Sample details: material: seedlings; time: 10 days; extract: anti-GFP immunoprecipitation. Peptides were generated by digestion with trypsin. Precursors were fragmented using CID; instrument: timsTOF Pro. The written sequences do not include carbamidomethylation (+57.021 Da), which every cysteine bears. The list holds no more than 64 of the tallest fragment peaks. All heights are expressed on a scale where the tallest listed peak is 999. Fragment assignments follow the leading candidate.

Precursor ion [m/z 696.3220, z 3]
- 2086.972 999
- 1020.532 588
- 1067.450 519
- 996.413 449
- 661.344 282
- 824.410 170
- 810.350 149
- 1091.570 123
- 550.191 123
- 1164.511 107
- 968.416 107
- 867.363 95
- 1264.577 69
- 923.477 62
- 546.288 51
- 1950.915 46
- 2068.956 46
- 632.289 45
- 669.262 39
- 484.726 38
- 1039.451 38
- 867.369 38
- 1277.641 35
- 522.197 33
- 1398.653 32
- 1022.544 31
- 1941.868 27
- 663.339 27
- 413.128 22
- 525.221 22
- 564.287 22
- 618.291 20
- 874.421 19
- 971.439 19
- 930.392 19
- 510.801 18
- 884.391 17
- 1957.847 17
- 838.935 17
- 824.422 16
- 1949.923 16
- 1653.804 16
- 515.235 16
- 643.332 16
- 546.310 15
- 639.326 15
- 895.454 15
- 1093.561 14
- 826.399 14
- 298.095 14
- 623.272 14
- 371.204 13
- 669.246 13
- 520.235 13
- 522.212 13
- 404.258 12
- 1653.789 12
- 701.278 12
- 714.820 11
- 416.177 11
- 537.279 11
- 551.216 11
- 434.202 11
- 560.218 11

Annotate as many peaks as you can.
mz,ion
404.26,y3
413.13,b3
515.24,int. PCKE
522.20,a4
525.22,b9-H2O++
537.28,y9-H2O++
546.29,y9++
550.19,b4
564.29,y4
632.29,b11++
639.33,y11++
643.33,y5-H2O
661.34,y5
810.35,b6
824.41,y6
867.36,b7
895.45,y15++
923.48,y7
968.42,a8
996.41,b8
1020.53,y8
1039.45,a9
1067.45,b9
1091.57,y9
1164.51,b10
1277.64,y11
1949.92,y16
2086.97,p

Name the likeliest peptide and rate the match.
HCDHFLGEAPVYPCKEK (99%)

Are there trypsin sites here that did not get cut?
1 missed, following K15.

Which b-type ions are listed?
b3, b4, b6, b7, b8, b9, b10 and b11.

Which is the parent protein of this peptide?
Defensin-like protein 204 (At3g05727, Q56XB0), residues 30 to 46 (shared; other genes: 1).